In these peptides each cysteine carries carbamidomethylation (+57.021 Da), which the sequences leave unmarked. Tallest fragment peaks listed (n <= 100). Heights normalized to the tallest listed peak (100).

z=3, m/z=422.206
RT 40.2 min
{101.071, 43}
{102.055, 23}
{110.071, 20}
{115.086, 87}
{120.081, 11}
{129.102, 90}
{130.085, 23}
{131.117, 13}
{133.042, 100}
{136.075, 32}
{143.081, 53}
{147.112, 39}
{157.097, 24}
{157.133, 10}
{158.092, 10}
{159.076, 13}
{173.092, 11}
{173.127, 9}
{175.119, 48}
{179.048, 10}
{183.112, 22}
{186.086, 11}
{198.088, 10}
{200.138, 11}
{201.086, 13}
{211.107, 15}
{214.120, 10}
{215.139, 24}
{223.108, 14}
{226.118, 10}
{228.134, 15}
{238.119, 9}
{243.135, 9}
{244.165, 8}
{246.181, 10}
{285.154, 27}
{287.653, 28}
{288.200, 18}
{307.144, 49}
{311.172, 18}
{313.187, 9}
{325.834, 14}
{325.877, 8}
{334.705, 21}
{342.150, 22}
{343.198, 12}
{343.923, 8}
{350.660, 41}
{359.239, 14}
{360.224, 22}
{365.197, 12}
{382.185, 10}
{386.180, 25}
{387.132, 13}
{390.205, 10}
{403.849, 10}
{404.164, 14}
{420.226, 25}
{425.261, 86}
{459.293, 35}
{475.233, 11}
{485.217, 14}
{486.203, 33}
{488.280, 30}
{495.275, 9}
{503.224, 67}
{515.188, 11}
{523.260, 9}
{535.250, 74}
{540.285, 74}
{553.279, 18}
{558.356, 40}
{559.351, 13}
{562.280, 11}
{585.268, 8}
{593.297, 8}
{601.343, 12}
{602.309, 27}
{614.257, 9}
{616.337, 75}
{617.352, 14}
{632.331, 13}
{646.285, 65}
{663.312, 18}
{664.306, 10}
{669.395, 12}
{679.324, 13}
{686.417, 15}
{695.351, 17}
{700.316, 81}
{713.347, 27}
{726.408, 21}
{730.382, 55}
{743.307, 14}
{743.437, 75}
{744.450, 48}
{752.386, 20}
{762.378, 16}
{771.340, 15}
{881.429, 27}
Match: CDKVVQDLCK
Estimated confidence: very high
Mods: only the fixed ones; Chemical formula: C51H89N15O18S2; Explained intensity: 30%; Backbone bonds with an ion: 8 of 9; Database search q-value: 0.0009; Protein match: Electron transfer flavoprotein subunit alpha, mitochondrial (Etfa, Q99LC5); Stretches of unproven order: C1-D2
Peaks accounted for:
m/z 101.07: Imm-Q
m/z 129.10: y1-H2O
m/z 130.09: y1-NH3
m/z 133.04: a1
m/z 147.11: y1
m/z 307.14: y2
m/z 343.20: int(DKV)
m/z 387.13: b3-NH3
m/z 404.16: b3
m/z 420.23: y3
m/z 475.23: a4
m/z 485.22: b4-H2O
m/z 486.20: b4-NH3
m/z 495.28: y8++
m/z 503.22: b4
m/z 535.25: y4
m/z 585.27: b5-NH3
m/z 602.31: b5
m/z 646.29: y5-NH3
m/z 663.31: y5
m/z 762.38: y6

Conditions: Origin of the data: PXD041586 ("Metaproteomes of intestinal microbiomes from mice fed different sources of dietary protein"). Conditions of this sample: strain: C57BL/6J; material: feces; treatment: 20% casein protein diet. Protein digestion was performed with trypsin. Spectra from Q Exactive HF, fragmentation method HCD.